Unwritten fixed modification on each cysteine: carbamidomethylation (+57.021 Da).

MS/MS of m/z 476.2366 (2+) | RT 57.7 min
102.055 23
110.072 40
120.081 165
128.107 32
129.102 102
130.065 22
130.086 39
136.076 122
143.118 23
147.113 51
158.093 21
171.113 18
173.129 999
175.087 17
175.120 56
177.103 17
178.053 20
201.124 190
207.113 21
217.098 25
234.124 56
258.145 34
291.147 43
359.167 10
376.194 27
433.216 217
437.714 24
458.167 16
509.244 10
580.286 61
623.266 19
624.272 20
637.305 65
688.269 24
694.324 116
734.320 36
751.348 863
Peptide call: TVNVPM(ox)M(ox)K
Probability correct: 90%
Mods: oxidation on M6 and oxidation on M7; Formula: C39H70N10O13S2; Mass error: +2.2 ppm; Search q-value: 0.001; Protein match: Serine protease inhibitor A3A (Serpina3a, Q6P4P1); Residues: 238-245; Species: Mus musculus; Observed mass: 950.459 Da
Identified fragments: 147.113 (y1); 637.305 (y5); 751.348 (y6); 201.124 (b2); 129.102 (y1-18); 130.086 (y1-17); 734.320 (y6-17); 173.129 (a2)

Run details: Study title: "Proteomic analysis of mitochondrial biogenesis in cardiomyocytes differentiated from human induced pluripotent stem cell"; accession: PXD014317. Species in the dataset: Homo sapiens and Mus musculus. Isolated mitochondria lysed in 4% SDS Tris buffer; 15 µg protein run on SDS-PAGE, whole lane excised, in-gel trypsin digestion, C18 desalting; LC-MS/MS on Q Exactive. Sample details: material: iPSC-derived cardiomyocytes; time: day 39 of differentiation; extract: mitochondria-enriched protein extract. Digestion was done with trypsin. Mass spectrometer: Q Exactive.